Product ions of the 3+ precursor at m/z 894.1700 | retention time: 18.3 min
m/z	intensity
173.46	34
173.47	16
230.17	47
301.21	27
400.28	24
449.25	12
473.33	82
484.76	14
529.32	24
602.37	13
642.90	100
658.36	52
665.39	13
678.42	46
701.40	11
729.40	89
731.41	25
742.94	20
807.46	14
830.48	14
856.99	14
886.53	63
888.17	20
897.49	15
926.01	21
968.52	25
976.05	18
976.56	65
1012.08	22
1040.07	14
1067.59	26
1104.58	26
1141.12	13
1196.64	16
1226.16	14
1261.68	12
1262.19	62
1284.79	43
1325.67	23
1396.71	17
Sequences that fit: {"(tmt)-AVEEAPAAVEEAPK(tmt)VEEPK(tmt)": "99%"}
Modified residues: a TMT 6/10/11-plex tag on the N-terminus, a TMT 6/10/11-plex tag on K14 and a TMT 6/10/11-plex tag on K19
Monoisotopic mass: 2679.4939 Da
Protein: AMP-activated protein kinase glycogen-binding domain-containing protein (CTHT_0046280, G0S9L1)
Species: Chaetomium thermophilum
Precursor neutral mass: 2679.488 Da
Ions assigned: 230.17 tag ion | 301.21 b1+ | 400.28 b2+ | 473.33 y2+ | 529.32 b3+ | 602.37 y3+ | 642.90 y7++ | 658.36 b4+ | 678.42 y8++ | 701.40 a5+ | 729.40 b5+ | 731.41 y4+ | 742.94 y9++ | 807.46 y10++ | 830.48 y5+ | 856.99 y11++ | 888.17 prec-H2O+++ | 897.49 b7+ | 926.01 b14++ | 968.52 b8+ | 976.56 y14++ | 1012.08 y15++ | 1040.07 b16++ | 1067.59 b9+ | 1104.58 b17++ | 1141.12 y17++ | 1196.64 b10+ | 1284.79 y7+ | 1325.67 b11+ | 1396.71 b12+

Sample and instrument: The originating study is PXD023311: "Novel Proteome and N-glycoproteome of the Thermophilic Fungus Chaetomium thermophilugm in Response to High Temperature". Taxonomy: Thermochaetoides thermophila. Sample conditions: strain: CGMCC 3.17990; material: mycelium; medium: CCM medium; time: 3 days growth; temperature: 30, 50 and 55 °C mixed in one TMT set; fraction: 2. Digestion of the proteins employed trypsin. For these measurements the instrument was Q Exactive Plus and fragmentation was done by HCD.